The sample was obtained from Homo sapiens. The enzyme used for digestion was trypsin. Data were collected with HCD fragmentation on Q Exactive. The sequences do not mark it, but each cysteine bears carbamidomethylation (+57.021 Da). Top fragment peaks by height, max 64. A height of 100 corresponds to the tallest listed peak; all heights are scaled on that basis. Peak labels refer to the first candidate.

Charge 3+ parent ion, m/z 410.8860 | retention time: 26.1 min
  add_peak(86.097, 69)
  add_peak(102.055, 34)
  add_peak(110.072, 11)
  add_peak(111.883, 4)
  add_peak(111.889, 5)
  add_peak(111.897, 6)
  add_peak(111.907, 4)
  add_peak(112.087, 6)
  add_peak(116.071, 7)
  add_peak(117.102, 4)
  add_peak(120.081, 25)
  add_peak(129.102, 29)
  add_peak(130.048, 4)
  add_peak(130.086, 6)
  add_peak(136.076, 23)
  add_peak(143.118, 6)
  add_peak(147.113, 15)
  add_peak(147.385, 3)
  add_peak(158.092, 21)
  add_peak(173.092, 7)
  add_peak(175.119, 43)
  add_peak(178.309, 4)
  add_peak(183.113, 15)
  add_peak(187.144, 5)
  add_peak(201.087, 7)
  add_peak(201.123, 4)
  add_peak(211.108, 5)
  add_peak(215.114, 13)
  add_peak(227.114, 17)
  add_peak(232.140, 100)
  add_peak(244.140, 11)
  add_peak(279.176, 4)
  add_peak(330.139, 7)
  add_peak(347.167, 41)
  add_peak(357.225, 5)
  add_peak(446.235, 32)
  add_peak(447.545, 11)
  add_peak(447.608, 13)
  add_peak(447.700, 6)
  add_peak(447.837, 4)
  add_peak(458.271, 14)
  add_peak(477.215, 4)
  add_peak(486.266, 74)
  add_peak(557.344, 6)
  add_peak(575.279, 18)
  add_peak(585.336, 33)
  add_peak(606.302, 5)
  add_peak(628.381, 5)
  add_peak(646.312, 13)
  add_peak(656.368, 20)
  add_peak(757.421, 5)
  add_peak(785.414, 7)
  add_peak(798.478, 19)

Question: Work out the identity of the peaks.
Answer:
| m/z | ion |
|---|---|
| 86.10 | imm. L/I |
| 102.06 | imm. E |
| 112.09 | imm. R-NH3 |
| 158.09 | y1-NH3 |
| 173.09 | int(AE-CO) |
| 175.12 | y1 |
| 201.09 | int(AE) |
| 215.11 | y2-NH3 |
| 227.11 | b2-NH3 |
| 232.14 | y2 |
| 244.14 | b2 |
| 330.14 | y3-NH3 |
| 347.17 | y3 |
| 357.23 | b3 |
| 446.24 | y4 |
| 458.27 | a4 |
| 486.27 | b4 |
| 557.34 | a5 |
| 575.28 | y5 |
| 585.34 | b5 |
| 628.38 | a6 |
| 646.31 | y6 |
| 656.37 | b6 |
| 757.42 | a7 |
| 785.41 | b7 |

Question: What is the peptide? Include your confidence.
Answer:
1) SRLEVAEVN(deam)GR (confidence 99%)